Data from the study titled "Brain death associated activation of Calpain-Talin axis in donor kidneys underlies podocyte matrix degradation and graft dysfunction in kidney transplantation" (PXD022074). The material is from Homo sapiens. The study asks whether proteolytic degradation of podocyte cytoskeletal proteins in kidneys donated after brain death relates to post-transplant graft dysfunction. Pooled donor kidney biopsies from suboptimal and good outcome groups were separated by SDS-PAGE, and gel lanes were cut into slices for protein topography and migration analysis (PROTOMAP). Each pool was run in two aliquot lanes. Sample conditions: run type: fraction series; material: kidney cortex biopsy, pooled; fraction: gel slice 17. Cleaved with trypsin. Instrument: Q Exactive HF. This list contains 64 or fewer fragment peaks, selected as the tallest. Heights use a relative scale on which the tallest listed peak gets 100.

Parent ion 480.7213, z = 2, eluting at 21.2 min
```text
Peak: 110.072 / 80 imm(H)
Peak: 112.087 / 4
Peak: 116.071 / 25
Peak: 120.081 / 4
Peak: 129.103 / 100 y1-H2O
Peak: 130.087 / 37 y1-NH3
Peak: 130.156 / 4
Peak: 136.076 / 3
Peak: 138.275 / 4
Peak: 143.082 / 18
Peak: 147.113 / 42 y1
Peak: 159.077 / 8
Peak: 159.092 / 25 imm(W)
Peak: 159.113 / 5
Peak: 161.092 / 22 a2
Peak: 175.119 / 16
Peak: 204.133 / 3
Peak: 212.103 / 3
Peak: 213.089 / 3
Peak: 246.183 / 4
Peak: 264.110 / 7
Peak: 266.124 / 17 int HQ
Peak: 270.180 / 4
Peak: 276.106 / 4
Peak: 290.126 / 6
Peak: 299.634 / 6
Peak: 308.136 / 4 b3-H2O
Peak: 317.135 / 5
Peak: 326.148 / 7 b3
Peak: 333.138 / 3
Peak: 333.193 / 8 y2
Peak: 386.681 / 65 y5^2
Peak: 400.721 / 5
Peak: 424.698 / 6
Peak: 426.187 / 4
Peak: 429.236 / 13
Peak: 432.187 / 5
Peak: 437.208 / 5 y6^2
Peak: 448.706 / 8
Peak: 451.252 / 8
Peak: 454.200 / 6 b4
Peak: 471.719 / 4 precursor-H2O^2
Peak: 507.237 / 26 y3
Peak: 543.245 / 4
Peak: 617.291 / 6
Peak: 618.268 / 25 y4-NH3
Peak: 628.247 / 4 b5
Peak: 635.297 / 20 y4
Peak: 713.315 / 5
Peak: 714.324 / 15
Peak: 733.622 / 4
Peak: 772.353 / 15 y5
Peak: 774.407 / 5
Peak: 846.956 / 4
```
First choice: STHQC[+71.0371]WK (high, 90%)
PTMs: propionamide on C5; Molecular formula: C41H61N13O12S; Precursor mass error: -0.3 ppm; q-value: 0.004; Precursor neutral mass: 959.428 Da; Stretches of unproven order: none